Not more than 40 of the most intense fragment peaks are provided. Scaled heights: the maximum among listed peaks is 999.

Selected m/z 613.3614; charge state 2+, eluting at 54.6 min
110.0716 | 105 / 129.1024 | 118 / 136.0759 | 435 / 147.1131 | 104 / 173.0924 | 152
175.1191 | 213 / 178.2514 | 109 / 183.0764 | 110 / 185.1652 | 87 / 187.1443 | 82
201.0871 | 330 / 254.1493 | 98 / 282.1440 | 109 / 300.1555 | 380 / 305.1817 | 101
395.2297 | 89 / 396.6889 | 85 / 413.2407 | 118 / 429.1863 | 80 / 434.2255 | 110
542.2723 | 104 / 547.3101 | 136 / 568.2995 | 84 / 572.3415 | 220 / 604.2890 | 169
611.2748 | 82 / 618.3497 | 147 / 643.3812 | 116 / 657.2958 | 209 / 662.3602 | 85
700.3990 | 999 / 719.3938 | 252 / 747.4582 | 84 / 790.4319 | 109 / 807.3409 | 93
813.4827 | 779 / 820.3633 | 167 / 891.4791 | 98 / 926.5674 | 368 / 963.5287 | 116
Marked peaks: {"y1 +K": 147.1131, "y6": 572.3415, "y7 +A": 643.3812, "y8 +G": 700.3990, "y9 +L": 813.4827, "y10 +I": 926.5674, "b2 +EA": 201.0871, "b3 +V": 300.1555, "b4 +I": 413.2407, "y1-H2O": 129.1024, "b2-H2O": 183.0764, "b3-H2O": 282.1440, "b4-H2O": 395.2297, "a2": 173.0924}
Possible identities:
#1 EAVILGAGPTGLK, secure
Calculated monoisotopic mass: 1224.7078 Da; Mass error: +0.4 ppm; Share of listed intensity explained: 54%; Cleavages seen: 7 of 12; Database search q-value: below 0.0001; Neutral mass: 1224.708 Da; Stretches of unproven order: E1-A2, G8-L12

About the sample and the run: Sample organism: Moorella thermoacetica ATCC 39073. Sample details: strain: ATCC 39073. The proteins underwent trypsin digestion. Run on Orbitrap Fusion Lumos, fragmented with HCD.